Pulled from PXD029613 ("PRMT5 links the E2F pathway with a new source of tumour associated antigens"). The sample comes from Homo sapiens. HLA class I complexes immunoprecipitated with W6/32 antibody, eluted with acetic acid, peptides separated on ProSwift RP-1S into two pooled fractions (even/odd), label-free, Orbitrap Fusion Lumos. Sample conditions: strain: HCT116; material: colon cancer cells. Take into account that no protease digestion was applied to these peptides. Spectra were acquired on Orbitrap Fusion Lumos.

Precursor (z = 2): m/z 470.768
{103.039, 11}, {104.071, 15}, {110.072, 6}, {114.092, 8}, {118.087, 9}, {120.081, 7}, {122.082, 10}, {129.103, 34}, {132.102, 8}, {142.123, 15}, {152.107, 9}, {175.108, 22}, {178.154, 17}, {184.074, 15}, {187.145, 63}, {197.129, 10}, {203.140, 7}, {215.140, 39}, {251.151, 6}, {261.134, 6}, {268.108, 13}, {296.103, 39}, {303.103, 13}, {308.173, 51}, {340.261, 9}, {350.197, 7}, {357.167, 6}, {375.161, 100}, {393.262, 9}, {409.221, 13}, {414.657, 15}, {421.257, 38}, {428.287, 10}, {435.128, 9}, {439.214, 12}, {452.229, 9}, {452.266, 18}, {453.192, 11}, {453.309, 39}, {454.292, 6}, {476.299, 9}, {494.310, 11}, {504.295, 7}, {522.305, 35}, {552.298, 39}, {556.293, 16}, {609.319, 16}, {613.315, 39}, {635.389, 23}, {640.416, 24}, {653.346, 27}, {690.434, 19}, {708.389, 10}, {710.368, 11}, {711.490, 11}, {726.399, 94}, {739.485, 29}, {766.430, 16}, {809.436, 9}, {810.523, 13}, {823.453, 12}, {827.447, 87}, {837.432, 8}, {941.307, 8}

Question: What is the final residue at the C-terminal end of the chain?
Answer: Valine (V)

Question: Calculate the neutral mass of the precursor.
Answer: That works out to 939.521 Da: (m/z − 1.00728) × 2.

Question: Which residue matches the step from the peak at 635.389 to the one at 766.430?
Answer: With a residue mass of 131.040, methionine (M) matches the gap of 131.041.

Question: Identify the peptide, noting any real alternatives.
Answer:
1. LTLGHLMGV: 99%

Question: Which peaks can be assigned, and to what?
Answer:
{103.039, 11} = unassigned, {104.071, 15} = unassigned, {110.072, 6} = immonium H, {114.092, 8} = unassigned, {118.087, 9} = y1, {120.081, 7} = unassigned, {122.082, 10} = unassigned, {129.103, 34} = unassigned, {132.102, 8} = unassigned, {142.123, 15} = unassigned, {152.107, 9} = unassigned, {175.108, 22} = y2, {178.154, 17} = unassigned, {184.074, 15} = unassigned, {187.145, 63} = a2, {197.129, 10} = b2-H2O, {203.140, 7} = unassigned, {215.140, 39} = b2, {251.151, 6} = unassigned, {261.134, 6} = unassigned, {268.108, 13} = unassigned, {296.103, 39} = unassigned, {303.103, 13} = unassigned, {308.173, 51} = int LGH, {340.261, 9} = unassigned, {350.197, 7} = unassigned, {357.167, 6} = unassigned, {375.161, 100} = unassigned, {393.262, 9} = unassigned, {409.221, 13} = int TLGH, {414.657, 15} = unassigned, {421.257, 38} = int LGHL, {428.287, 10} = unassigned, {435.128, 9} = unassigned, {439.214, 12} = int GHLM, {452.229, 9} = unassigned, {452.266, 18} = unassigned, {453.192, 11} = unassigned, {453.309, 39} = unassigned, {454.292, 6} = unassigned, {476.299, 9} = unassigned, {494.310, 11} = a5, {504.295, 7} = b5-H2O, {522.305, 35} = b5, {552.298, 39} = unassigned, {556.293, 16} = y5, {609.319, 16} = unassigned, {613.315, 39} = y6, {635.389, 23} = b6, {640.416, 24} = unassigned, {653.346, 27} = unassigned, {690.434, 19} = unassigned, {708.389, 10} = unassigned, {710.368, 11} = unassigned, {711.490, 11} = unassigned, {726.399, 94} = y7, {739.485, 29} = unassigned, {766.430, 16} = b7, {809.436, 9} = y8-H2O, {810.523, 13} = unassigned, {823.453, 12} = b8, {827.447, 87} = y8, {837.432, 8} = unassigned, {941.307, 8} = unassigned